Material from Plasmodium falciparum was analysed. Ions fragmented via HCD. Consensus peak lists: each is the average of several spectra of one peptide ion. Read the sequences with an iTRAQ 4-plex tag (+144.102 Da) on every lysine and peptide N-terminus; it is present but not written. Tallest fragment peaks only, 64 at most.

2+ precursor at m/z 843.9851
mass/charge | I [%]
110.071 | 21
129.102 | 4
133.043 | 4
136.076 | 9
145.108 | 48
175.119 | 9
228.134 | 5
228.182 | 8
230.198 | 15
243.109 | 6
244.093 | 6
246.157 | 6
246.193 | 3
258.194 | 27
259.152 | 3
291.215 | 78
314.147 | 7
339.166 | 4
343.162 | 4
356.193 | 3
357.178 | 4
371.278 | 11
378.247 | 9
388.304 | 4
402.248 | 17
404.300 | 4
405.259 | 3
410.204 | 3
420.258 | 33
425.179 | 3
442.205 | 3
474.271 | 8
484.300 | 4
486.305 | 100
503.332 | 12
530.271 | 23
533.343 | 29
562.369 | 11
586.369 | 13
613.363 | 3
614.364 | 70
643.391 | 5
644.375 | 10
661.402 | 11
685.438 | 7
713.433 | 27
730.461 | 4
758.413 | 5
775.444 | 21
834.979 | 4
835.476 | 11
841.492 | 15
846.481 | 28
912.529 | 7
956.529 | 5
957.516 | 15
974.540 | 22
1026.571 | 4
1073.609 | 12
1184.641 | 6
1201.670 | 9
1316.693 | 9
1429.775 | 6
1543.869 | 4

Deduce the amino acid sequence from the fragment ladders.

Precursor m/z 843.9851 at 2+ works out to 1685.956 Da neutral mass.

Stepping through the y ions from the C-terminus, beginning from water plus a proton (19.018):
y1 291.215: +272.197 = K(+144.10)
y2 420.258: +129.043 = E
y3 533.343: +113.085 = L/I
y4 661.402: +128.059 = Q
y5 775.444: +114.042 = N
y6 846.481: +71.037 = A
y7 974.540: +128.059 = Q
y8 1073.609: +99.069 = V
y9 1201.670: +128.061 = Q
y10 1316.693: +115.023 = D
y11 1429.775: +113.082 = L/I
Gap from the last y ion to MH+: 257.19 = L/I with the terminal +144.10

We read the b series from the N-terminus, starting from a proton (1.007):
b1 258.194: +257.187 = L/I with the terminal +144.10
b2 371.278: +113.084 = L/I
b3 486.305: +115.027 = D
b4 614.364: +128.059 = Q
b5 713.433: +99.069 = V
b6 841.492: +128.059 = Q
b7 912.529: +71.037 = A
b8 1026.571: +114.042 = N

LLDQVQANQLEK matches; calculated mass 1685.956 Da. The mass differences alone cannot distinguish L from I.

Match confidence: near certain
Peaks accounted for: b3 (486.305); y1 (291.215); b4 (614.364); cleaved tag (145.108); y2 (420.258); y3 (533.343); y6 (846.481); b1 (258.194); b5 (713.433); y7 (974.540); y5 (775.444); y2-H2O (402.248); b6 (841.492); a1 (230.198); y7-NH3 (957.516); a4 (586.369); y8 (1073.609); precursor-NH3++ (835.476); b2 (371.278); y4 (661.402); y4-NH3 (644.375); y10 (1316.693); y9 (1201.670); a5 (685.438); QAN internal (314.147); b7 (912.529); y11 (1429.775); y9-NH3 (1184.641); NQ internal (243.109); DQ internal (244.093); y5-NH3 (758.413); y4-H2O (643.391); QV internal (228.134); y7-H2O (956.529); precursor-H2O++ (834.979); b8 (1026.571); DQV internal (343.162); LDQ internal (357.178); QANQ internal (442.205); QVQ internal (356.193)